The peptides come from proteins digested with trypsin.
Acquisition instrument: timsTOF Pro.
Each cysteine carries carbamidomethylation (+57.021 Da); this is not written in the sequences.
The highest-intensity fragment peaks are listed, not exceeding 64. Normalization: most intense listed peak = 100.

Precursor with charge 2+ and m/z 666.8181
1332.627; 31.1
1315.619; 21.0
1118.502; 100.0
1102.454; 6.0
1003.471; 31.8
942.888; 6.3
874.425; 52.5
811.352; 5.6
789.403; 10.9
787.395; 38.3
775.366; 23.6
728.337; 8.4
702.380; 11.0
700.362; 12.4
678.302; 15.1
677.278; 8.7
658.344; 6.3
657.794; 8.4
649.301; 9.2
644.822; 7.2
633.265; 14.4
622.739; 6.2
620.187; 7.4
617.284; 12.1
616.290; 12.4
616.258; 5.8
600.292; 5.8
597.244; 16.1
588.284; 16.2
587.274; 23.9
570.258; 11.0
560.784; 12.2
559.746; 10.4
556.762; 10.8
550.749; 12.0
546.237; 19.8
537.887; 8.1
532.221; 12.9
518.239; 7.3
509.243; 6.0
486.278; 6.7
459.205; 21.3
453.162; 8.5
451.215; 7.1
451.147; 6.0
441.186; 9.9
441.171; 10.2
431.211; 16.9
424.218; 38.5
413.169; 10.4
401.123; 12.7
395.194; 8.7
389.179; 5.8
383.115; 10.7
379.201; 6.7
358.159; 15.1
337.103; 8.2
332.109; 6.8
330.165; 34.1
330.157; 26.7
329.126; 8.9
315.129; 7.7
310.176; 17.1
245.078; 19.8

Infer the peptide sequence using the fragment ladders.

The precursor, m/z 666.8181 with charge state 2+, has neutral mass 1331.622 Da.

The y ions, taken from the C-terminus, build up from water plus a proton (19.018):
y2 310.176: +291.158 = a gap, perhaps K + Y
y3 424.218: +114.042 = N
y4 587.274: +163.056 = Y
y5 700.362: +113.088 = L/I
y6 787.395: +87.033 = S
y7 874.425: +87.030 = S
y8 1003.471: +129.046 = E
y9 1118.502: +115.031 = D
Subtract the last y ion from the whole peptide (MH+): 214.13 = a gap, perhaps L/I + T

b ions read from the N-terminal end; the starting point is a proton (1.007):
b? 330.165: +329.158 = residues left unassigned
b? 459.205: +129.040 = E
b? 546.237: +87.032 = S
b? 633.265: +87.028 = S

These singly charged ions give only part of the sequence: <214.13>DESSLYN<291.158>. L is written for L/I.

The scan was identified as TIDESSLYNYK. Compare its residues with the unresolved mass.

TI accounts for the 214.13 gap (calc. 214.132).
YK accounts for the 291.158 gap (calc. 291.158).
Calculated mass 1331.625 Da; observed 1331.622 Da.

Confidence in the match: 0.99
Assignments: 1118.502 -> y9, 874.425 -> y7, 424.218 -> y3, 787.395 -> y6, 330.165 -> b3, 1003.471 -> y8, 1332.627 -> p, 587.274 -> y4, 459.205 -> b4, 546.237 -> b5, 310.176 -> y2, 431.211 -> a4, 358.159 -> int. IDE, 633.265 -> b6, 616.290 -> y10^2, 700.362 -> y5, 550.749 -> y9-18^2, 570.258 -> y4-17, 559.746 -> y9^2, 441.171 -> int. YNY, 728.337 -> b7-18, 518.239 -> a5, 451.215 -> int. SSLY, 332.109 -> int. DES